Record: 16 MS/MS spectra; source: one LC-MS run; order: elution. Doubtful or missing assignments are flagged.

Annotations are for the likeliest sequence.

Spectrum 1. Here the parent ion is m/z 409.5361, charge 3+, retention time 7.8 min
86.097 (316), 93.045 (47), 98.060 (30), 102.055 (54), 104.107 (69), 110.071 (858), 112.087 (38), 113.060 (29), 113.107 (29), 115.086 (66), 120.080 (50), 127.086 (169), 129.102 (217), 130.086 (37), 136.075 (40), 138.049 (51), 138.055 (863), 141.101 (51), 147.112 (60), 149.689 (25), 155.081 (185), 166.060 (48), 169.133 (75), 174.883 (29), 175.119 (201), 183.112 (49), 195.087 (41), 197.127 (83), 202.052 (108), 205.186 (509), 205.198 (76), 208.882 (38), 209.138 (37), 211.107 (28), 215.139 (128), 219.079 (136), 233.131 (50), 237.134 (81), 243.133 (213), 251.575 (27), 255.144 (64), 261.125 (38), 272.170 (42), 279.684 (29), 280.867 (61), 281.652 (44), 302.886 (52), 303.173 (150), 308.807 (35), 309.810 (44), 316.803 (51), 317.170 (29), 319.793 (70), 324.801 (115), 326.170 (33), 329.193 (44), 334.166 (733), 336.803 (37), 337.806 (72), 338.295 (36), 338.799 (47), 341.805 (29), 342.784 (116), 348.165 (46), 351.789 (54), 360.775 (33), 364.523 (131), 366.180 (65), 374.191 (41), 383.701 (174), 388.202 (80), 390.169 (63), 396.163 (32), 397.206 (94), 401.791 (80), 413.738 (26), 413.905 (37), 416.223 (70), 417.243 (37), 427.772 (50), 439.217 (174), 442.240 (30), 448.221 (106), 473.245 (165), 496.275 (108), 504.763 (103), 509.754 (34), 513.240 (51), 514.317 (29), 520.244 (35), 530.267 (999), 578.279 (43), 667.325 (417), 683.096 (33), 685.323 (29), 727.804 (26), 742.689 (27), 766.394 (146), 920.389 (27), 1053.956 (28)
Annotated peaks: 175.12 [y1 +R], 272.17 [y2 +P], 329.19 [y3 +G], 416.22 [y4 +S], 473.25 [y5 +G], 530.27 [y6 +G], 667.33 [y7 +H], 334.17 [y7^2+], 766.39 [y8 +V], 383.70 [y8^2+], 448.22 [y9^2+ +Q(+0.98)], 504.76 [y10^2+ +L], 578.28 [y11^2+ +M(+15.99)], 219.08 [b2 +AM(+15.99)], 255.14 [y2-NH3], 513.24 [y6-NH3], 439.22 [y9-H2O^2+], 155.08 [b2-CH4SO], 397.21 [b4-CH4SO], 496.28 [b5-CH4SO], 388.20 [prec-CH4SO^3+], 195.09 [HG internal], 209.14 [VH-CO internal], 215.14 [LQ(+0.98)-CO internal], 233.13 [M(+15.99)L-CO internal], 237.13 [VH internal], 243.13 [LQ(+0.98) internal], 261.13 [M(+15.99)L internal], 390.17 [M(+15.99)LQ(+0.98) internal], 86.10 [immonium L/I], 110.07 [immonium H], 112.09 [immonium R-NH3]
Best match: AM(+15.99)LQ(+0.98)VHGGSGPR, 99%
Explained intensity: 55%
Bond coverage: 11 of 11
Stretches of unproven order: none

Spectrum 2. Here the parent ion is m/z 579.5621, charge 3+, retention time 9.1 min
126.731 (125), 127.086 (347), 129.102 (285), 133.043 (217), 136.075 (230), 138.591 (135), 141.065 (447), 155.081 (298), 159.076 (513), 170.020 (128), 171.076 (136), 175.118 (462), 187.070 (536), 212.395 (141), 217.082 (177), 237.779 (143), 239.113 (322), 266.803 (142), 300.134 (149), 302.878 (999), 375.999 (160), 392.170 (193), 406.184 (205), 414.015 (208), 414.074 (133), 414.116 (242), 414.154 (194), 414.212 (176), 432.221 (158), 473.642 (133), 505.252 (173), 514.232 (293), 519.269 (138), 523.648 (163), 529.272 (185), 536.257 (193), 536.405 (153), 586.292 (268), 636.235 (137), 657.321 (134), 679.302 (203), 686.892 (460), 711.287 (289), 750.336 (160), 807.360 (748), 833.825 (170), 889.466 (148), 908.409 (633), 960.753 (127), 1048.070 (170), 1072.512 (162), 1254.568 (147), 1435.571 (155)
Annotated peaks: 175.12 [y1 +R], 392.17 [y3 +GC(+57.02)], 505.25 [y4 +L], 679.30 [y5 +C(+71.04)], 750.34 [y6 +A], 807.36 [y7 +G], 908.41 [y8 +T], 711.29 [y12^2+], 187.07 [b2 +AD], 514.23 [y9-H2O^2+], 159.08 [a2], 133.04 [immonium C(cam)]
Best match: ADEC(+57.02)DTHTGAC(+71.04)LGC(+57.02)R, 90%
Explained intensity: 34%
Bond coverage: 9 of 14
Stretches of unproven order: A1-D2, C4-H7, G13-C14

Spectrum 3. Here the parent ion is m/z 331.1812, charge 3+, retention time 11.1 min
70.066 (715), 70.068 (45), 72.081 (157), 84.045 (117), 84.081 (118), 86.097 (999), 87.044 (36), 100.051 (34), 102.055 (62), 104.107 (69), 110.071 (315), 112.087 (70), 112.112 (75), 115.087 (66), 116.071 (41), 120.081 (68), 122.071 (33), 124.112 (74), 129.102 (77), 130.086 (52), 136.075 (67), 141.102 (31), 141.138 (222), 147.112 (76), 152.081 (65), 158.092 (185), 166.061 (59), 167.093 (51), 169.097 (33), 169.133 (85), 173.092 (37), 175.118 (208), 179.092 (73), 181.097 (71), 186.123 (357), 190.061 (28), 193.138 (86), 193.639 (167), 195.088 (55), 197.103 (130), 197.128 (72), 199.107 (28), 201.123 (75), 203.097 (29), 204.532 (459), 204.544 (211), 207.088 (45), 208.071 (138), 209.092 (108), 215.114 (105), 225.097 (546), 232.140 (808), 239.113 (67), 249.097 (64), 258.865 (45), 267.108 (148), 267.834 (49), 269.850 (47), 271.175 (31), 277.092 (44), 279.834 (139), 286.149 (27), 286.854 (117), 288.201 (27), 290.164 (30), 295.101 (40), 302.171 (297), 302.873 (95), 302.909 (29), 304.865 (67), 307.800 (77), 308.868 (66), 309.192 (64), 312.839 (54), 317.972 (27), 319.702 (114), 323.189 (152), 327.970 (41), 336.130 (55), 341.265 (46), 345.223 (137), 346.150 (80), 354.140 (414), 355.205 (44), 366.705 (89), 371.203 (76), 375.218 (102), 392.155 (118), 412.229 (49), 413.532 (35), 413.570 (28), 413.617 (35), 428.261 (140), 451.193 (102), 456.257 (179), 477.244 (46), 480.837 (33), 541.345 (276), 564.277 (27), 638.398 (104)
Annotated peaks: 175.12 [y1 +R], 232.14 [y2 +G], 345.22 [y3 +L], 428.26 [y4 +T(-18.01)], 541.35 [y5 +L], 271.18 [y5^2+], 638.40 [y6 +P], 319.70 [y6^2+], 302.17 [y8^3+ +HE], 225.10 [b2 +SH], 354.14 [b3 +E], 451.19 [b4 +P], 564.28 [b5 +L], 158.09 [y1-NH3], 215.11 [y2-NH3], 375.22 [y7-H2O^2+], 207.09 [b2-H2O], 336.13 [b3-H2O], 197.10 [a2], 169.13 [LT(-18.01)-CO internal], 197.13 [LT(-18.01) internal], 239.11 [HE-CO internal], 249.10 [HE-H2O internal], 267.11 [HE internal], 477.24 [HEPL internal], 70.07 [immonium P], 84.05 [immonium E-H2O], 86.10 [immonium L/I], 102.06 [immonium E], 110.07 [immonium H], 112.09 [immonium R-NH3]
Best match: SHEPLT(-18.01)LGR, 90%
Explained intensity: 54%
Bond coverage: 8 of 8
Stretches of unproven order: none

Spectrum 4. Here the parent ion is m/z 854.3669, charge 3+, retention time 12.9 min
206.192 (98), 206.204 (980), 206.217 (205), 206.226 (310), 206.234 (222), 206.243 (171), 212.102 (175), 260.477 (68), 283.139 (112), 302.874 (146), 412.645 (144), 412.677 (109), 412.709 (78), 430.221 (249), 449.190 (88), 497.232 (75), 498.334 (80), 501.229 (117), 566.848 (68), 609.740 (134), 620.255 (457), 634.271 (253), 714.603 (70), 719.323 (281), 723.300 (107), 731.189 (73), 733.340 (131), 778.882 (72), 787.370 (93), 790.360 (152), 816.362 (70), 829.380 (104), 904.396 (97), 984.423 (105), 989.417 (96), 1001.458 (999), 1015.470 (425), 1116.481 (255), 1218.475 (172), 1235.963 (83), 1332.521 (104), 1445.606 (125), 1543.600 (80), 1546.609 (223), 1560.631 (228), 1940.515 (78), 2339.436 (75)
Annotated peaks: 449.19 [y3 +C(+57.02)NR], 620.26 [y5 +GN], 719.32 [y6 +V], 790.36 [y7 +A], 904.40 [y8 +N], 1001.46 [y9 +P], 501.23 [y9^2+], 1116.48 [y10 +D], 430.22 [b3 +LC(+57.02)R], 829.38 [b6 +PC(+71.04)Q], 989.42 [b7 +C(+57.02)], 1218.48 [b9 +ND], 609.74 [b9^2+], 1332.52 [b10 +N], 1445.61 [b11 +I], 723.30 [b11^2+], 1560.63 [b12 +D], 984.42 [y9-NH3], 1543.60 [b12-NH3], 212.10 [PN internal], 283.14 [PNA internal]
Best match: LC(+57.02)RPC(+71.04)QC(+57.02)NDNIDPNAVGNC(+57.02)NR, 70%; alternatively anything else, 30%

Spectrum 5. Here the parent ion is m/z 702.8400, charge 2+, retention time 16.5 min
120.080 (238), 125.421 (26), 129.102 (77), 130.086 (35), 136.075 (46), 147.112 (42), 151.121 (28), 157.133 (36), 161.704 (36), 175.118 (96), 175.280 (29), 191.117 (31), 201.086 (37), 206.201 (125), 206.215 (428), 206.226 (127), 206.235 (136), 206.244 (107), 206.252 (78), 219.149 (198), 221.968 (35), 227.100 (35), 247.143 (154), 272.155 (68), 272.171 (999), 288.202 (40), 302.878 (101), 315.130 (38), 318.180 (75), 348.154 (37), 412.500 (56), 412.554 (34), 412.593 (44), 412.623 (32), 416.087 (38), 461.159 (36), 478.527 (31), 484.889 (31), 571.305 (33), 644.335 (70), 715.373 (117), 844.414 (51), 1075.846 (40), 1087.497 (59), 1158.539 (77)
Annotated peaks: 175.12 [y1 +R], 272.17 [y2 +P], 644.34 [y6], 715.37 [y7 +A], 844.41 [y8 +Q(+0.98)], 1087.50 [y10 +EN], 1158.54 [y11 +A], 247.14 [b2 +VF], 318.18 [b3 +A], 219.15 [a2], 201.09 [AE internal], 315.13 [AEN internal], 348.15 [FAE internal], 120.08 [immonium F]
Best match: VFAENQ(+0.98)AGLSDPR, 98%
Explained intensity: 52%
Bond coverage: 7 of 12
Stretches of unproven order: V1-F2, E4-N5, G8-D11

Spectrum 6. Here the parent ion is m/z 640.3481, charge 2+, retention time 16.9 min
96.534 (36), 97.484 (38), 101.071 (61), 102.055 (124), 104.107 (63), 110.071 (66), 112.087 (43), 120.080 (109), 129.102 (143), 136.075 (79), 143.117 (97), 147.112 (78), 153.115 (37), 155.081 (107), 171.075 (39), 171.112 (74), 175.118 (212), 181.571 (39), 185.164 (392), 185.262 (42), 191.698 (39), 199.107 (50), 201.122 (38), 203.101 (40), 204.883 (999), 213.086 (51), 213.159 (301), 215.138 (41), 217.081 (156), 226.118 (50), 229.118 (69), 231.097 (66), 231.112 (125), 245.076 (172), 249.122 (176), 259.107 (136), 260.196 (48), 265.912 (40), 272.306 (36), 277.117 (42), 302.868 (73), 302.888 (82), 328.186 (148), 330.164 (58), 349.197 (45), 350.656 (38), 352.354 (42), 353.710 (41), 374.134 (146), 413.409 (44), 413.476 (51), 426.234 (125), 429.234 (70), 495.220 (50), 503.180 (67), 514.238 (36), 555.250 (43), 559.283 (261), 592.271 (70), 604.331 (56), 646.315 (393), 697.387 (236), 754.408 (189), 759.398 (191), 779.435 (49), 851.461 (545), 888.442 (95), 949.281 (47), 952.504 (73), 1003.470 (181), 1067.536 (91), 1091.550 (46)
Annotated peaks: 147.11 [y1 +K], 260.20 [y2 +L], 697.39 [y6], 349.20 [y6^2+], 754.41 [y7 +G], 851.46 [y8 +P], 426.23 [y8^2+], 952.50 [y9 +T], 1067.54 [y10 +D], 213.16 [b2 +VL], 328.19 [b3 +D], 429.23 [b4 +T], 129.10 [y1-H2O], 759.40 [b8-H2O], 888.44 [b9-H2O], 1003.47 [b10-NH3], 185.16 [a2], 330.16 [LDT internal], 592.27 [PGPPQ(+0.98)N internal]
Best match: VLDTPGPPQ(+0.98)NLK, 50%; alternatively VLDTPGPPQN(+0.98)LK, 45%

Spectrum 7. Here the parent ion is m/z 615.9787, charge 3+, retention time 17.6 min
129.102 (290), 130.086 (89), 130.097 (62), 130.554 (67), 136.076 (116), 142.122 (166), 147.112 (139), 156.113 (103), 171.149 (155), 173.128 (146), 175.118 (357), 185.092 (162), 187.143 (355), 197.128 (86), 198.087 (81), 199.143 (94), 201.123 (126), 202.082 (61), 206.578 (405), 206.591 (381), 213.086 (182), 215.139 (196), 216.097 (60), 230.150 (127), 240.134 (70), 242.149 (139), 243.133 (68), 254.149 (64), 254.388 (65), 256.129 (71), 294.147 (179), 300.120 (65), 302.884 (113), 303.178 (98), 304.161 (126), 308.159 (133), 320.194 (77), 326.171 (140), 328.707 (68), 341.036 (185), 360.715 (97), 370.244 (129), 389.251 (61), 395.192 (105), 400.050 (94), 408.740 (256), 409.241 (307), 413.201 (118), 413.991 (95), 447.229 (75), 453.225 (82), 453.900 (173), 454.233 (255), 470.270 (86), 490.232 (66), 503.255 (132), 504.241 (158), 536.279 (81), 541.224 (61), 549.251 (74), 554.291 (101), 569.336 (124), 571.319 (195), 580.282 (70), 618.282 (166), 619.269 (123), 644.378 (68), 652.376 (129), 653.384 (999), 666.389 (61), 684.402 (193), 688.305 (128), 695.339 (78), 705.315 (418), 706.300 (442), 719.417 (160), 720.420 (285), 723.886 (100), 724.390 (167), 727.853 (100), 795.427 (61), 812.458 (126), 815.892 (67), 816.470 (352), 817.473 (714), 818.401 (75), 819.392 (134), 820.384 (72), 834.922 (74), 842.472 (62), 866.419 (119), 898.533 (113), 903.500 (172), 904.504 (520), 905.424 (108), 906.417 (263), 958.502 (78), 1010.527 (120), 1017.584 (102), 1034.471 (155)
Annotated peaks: 175.12 [y1 +R], 304.16 [y2 +Q(+0.98)], 504.24 [y4 +AE], 619.27 [y5 +D], 706.30 [y6 +S], 819.39 [y7 +I], 906.42 [y8 +S], 1034.47 [y9 +Q], 695.34 [y12^2+ +NLQ], 370.24 [b3 +KQI], 571.32 [b5 +SN], 684.40 [b6 +L], 812.46 [b7 +Q], 240.13 [b2-NH3], 554.29 [b5-NH3], 666.39 [b6-H2O], 795.43 [b7-NH3], 1010.53 [b9-NH3]
Best match: KQISNLQQSISDAEQ(+0.98)R, 80%; alternatively KQISNLQQ(+0.98)SISDAEQR, 10%

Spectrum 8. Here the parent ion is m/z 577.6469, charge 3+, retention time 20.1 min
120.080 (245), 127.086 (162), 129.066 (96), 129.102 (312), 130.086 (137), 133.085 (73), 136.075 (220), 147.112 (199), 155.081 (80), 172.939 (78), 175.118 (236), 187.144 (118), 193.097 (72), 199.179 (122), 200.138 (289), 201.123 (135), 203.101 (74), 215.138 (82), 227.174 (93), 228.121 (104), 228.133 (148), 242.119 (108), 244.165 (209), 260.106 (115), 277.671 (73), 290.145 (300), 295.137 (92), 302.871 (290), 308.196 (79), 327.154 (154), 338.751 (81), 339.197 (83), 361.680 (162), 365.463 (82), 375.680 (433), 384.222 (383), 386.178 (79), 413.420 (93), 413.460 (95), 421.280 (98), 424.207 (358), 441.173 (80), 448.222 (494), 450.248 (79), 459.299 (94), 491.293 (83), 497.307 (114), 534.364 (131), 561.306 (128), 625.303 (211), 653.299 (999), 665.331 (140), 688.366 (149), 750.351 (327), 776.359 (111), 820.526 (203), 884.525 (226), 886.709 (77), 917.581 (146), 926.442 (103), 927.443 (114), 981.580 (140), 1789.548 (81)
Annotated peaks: 147.11 [y1 +K], 448.22 [y4 +P(+15.99)GM], 561.31 [y5 +L], 884.53 [y8 +PLI], 981.58 [y9 +P], 491.29 [y9^2+], 386.18 [b4], 242.12 [b5^2+ +P], 653.30 [b7 +P(+15.99)G], 327.15 [b7^2+], 750.35 [b8 +P], 375.68 [b8^2+], 424.21 [b9^2+ +P], 129.10 [y1-H2O], 130.09 [y1-NH3], 926.44 [b10-H2O], 625.30 [a7], 308.20 [PPL internal], 421.28 [PPLI internal], 534.36 [PPLIL internal], 927.44 [b10-H2O 13C]
Best match: GDRGPP(+15.99)GPPPLILP(+15.99)GMK, 60%; alternatively GDRGPP(+15.99)GPPPLILPGM(+15.99)K, 15%; alternatively anything else, 25%

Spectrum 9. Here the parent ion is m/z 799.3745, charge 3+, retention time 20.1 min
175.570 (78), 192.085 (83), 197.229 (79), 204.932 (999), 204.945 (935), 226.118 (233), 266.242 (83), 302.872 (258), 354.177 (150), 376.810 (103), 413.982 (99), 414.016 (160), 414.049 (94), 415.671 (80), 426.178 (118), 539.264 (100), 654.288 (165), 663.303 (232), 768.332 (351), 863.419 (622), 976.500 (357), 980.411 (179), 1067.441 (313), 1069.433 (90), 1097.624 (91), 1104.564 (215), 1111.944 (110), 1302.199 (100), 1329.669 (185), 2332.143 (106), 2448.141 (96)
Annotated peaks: 663.30 [y6], 863.42 [y8 +SI], 976.50 [y9 +I], 1104.56 [y10 +Q], 1329.67 [y12 +PQ], 654.29 [b6], 768.33 [b7 +N], 980.41 [b9 +PD], 1067.44 [b10 +S], 426.18 [b4-H2O], 539.26 [b5-H2O], 226.12 [PQ internal], 354.18 [PQQ internal]
Best match: M(+15.99)APQLD(-18.01)NPDSPQQISISNSEAR, 25%; alternatively anything else, 75%

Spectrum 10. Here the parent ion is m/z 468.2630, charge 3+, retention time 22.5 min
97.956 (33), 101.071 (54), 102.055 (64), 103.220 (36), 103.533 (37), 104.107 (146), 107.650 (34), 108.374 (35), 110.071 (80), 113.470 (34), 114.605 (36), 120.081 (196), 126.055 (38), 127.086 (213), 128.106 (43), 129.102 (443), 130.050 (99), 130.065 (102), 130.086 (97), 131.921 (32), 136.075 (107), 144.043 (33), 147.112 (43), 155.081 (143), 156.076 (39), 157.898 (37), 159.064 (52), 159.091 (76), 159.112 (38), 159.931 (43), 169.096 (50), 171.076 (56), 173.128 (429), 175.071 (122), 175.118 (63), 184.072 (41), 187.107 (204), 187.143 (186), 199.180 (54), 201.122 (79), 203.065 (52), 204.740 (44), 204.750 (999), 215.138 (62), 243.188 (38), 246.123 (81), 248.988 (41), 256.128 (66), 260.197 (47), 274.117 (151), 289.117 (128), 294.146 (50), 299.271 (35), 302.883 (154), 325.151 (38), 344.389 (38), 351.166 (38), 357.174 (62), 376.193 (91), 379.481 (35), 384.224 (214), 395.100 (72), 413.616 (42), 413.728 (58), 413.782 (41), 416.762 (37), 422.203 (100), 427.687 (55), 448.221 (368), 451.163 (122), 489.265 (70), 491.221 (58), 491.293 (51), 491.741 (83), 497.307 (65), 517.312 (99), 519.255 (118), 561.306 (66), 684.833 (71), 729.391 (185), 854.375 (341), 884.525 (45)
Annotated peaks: 147.11 [y1 +K], 294.15 [y2 +M(+15.99)], 351.17 [y3 +G], 448.22 [y4 +P], 561.31 [y5 +L], 884.53 [y8 +PLI], 491.29 [y9^2+ +P], 155.08 [b2 +GP], 325.15 [b4 +P(+15.99)G], 422.20 [b5 +P], 519.26 [b6 +P], 729.39 [b8 +PL], 129.10 [y1-H2O], 130.09 [y1-NH3], 384.22 [y4-CH4SO], 497.31 [y5-CH4SO], 127.09 [a2]
Best match: GPP(+15.99)GPPPLILPGM(+15.99)K, 70%; alternatively anything else, 30%

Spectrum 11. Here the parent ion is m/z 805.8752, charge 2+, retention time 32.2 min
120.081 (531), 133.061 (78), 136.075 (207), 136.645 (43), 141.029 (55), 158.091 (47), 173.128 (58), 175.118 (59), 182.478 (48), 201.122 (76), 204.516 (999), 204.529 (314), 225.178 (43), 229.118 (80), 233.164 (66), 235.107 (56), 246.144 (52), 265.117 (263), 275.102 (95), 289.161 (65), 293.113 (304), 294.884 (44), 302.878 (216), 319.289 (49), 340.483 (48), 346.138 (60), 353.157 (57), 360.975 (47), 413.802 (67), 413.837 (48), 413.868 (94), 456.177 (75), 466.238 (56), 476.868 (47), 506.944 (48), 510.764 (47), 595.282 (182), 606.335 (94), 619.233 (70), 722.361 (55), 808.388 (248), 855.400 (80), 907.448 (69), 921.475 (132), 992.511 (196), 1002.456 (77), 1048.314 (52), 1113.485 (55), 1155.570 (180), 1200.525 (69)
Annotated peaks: 175.12 [y1 +R], 289.16 [y3 +GG], 606.34 [y6 +FAV], 808.39 [y8 +SD], 921.48 [y9 +I], 992.51 [y10 +A], 1155.57 [y11 +Y], 293.11 [b2 +(+42.01)-SY], 456.18 [b3 +Y], 619.23 [b4 +Y], 158.09 [y1-NH3], 275.10 [b2-H2O], 265.12 [a2], 173.13 [IS-CO internal], 201.12 [IS internal], 235.11 [YA internal], 120.08 [immonium F], 136.08 [immonium Y]
Best match: (+42.01)-SYYYAISDFAVGGR, 85%; alternatively anything else, 15%
Explained intensity: 45%
Bond coverage: 8 of 13
Stretches of unproven order: S1-Y2, S7-D8, F9-V11

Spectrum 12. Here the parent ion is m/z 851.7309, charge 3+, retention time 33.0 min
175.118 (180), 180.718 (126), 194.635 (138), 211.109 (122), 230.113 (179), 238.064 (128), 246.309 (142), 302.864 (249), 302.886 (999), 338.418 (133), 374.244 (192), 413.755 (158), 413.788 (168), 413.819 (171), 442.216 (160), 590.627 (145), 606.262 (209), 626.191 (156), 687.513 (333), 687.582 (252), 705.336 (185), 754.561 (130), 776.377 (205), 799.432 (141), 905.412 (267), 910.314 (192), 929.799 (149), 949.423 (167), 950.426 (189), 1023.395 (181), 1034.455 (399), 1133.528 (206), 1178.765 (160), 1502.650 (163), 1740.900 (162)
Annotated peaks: 175.12 [y1 +R], 606.26 [y4 +QE(+14.02)C(+57.02)], 705.34 [y5 +V], 776.38 [y6 +A], 905.41 [y7 +E], 1034.46 [y8 +E], 1133.53 [y9 +V], 949.42 [b8], 950.43 [b8 13C]
Best match: KM(+15.99)ESDLTQLQTEVEEAVQE(+14.02)C(+57.02)R, 40%; alternatively anything else, 60%

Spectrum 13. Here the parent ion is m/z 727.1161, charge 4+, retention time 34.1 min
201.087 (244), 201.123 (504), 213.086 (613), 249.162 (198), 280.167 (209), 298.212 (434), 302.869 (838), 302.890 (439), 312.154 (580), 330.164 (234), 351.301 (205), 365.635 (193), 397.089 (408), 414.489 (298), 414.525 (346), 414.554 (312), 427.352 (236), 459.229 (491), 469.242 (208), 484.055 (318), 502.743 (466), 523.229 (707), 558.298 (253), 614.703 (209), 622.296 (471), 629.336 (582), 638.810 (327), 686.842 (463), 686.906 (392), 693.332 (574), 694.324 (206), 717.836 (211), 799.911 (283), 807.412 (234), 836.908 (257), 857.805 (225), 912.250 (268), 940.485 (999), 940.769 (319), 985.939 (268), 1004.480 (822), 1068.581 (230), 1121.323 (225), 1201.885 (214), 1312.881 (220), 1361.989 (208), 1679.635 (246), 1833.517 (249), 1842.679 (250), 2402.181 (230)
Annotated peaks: 523.23 [y4], 622.30 [y5 +V], 693.33 [y6 +A], 1004.48 [y9 +PDV], 502.74 [y9^2+], 298.21 [b3 +ALL], 459.23 [y4-CH4SO], 558.30 [y5-CH4SO], 629.34 [y6-CH4SO], 940.49 [y9-CH4SO]
Best match: ALLLSQSLAEGC(+57.02)VESLEVPDVAVSNM(+15.99)R as its M+2 isotope, 55%; alternatively anything else, 45%

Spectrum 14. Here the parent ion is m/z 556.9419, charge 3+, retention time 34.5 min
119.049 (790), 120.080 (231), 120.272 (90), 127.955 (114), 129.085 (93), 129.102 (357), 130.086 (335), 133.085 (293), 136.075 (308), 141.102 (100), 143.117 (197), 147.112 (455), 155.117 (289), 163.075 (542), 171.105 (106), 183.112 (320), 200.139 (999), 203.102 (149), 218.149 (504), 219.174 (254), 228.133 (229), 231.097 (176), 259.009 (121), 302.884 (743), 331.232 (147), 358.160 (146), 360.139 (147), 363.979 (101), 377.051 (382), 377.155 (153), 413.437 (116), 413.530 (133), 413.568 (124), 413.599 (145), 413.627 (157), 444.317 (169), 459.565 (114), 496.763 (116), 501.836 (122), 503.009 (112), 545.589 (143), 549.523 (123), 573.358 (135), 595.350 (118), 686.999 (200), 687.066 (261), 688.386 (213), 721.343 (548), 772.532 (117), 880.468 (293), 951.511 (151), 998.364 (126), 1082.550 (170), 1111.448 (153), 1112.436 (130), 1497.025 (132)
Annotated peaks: 147.11 [y1 +K], 218.15 [y2 +A], 331.23 [y3 +I], 444.32 [y4 +I], 573.36 [y5 +E], 880.47 [y8 +GLD(+21.98)], 951.51 [y9 +A], 1082.55 [y10 +M], 721.34 [y13^2+ +TEE], 228.13 [b2 +NL], 129.10 [y1-H2O], 130.09 [y1-NH3], 200.14 [a2], 360.14 [TEE internal]
Best match: NLTEEMAGLDEIIAK and a sodium ion in place of a proton (+21.982 Da), position not fixed by the fragments, 90%

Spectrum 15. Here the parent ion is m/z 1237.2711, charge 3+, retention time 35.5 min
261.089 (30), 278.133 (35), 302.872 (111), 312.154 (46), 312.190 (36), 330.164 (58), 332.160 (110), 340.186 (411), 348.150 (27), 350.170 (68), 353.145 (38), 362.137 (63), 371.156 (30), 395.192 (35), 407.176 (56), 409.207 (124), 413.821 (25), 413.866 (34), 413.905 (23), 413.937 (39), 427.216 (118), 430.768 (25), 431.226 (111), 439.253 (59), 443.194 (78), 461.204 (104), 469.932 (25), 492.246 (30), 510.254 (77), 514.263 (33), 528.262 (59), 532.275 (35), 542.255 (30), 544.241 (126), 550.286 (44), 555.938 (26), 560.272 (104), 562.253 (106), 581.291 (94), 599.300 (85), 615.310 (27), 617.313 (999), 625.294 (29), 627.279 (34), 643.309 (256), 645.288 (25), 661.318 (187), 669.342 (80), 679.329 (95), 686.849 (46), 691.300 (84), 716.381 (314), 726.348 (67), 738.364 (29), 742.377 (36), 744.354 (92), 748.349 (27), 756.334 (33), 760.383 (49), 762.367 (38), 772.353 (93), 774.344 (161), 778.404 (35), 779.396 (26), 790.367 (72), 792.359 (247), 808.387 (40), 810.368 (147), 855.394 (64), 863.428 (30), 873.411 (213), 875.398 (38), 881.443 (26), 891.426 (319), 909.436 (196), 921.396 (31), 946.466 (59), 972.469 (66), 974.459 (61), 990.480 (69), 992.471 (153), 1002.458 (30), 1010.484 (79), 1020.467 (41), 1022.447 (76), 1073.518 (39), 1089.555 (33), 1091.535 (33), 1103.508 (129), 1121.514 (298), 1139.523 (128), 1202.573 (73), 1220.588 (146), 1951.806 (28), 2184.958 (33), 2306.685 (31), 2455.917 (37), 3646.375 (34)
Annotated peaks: 560.27 [y10^2+], 330.16 [b3 +LSE], 461.20 [b4 +M], 748.35 [b7 +SVT], 992.47 [b9 +LM], 1010.48 [b19^2+], 643.31 [y12-H2O^2+], 312.15 [b3-H2O], 443.19 [b4-H2O], 974.46 [b9-H2O]
Best match: LSEMSVTLMRDPSM(+15.99)SPLGAATLTPSSTC(+57.02)PSLIEGR as its M+1 isotope, 25%; alternatively LSEMSVTLM(+15.99)RDPSMSPLGAATLTPSSTC(+57.02)PSLIEGR as its M+1 isotope, 20%; alternatively LSEMSVTLMRDP(+15.99)SMSPLGAATLTPSSTC(+57.02)PSLIEGR as its M+1 isotope, 5%; alternatively LSEMSVTLMRDPSMSP(+15.99)LGAATLTPSSTC(+57.02)PSLIEGR as its M+1 isotope, 5%; alternatively anything else, 45%

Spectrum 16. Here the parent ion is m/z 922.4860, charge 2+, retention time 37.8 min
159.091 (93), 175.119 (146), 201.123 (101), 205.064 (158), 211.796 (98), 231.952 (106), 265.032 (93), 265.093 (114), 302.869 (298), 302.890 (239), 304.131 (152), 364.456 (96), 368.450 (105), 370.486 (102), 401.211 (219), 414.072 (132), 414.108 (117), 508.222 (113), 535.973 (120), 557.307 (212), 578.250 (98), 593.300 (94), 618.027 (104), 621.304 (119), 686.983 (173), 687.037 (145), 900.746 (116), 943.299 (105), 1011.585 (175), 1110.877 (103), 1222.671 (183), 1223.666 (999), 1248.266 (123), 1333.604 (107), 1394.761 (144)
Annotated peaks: 175.12 [y1 +R], 401.21 [y3 +PQ(+0.98)], 1011.59 [y9], 1223.67 [y11 +PD], 205.06 [b2 +GM(+15.99)], 304.13 [b3 +V], 508.22 [b5 +FG], 621.30 [b6 +I], 557.31 [b6-CH4SO]
Best match: GM(+15.99)VFGIPDGVLELVPQ(+0.98)R, 90%
Explained intensity: 41%
Bond coverage: 7 of 16
Stretches of unproven order: G1-M2, F4-G5, P7-D8, G9-V14, P15-Q16

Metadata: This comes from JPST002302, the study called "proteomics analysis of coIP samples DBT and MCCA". The sample comes from Mus musculus. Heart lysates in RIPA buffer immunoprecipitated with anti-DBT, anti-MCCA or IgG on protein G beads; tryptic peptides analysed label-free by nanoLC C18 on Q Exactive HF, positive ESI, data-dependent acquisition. The proteins underwent trypsin digestion. Fragmentation | HCD.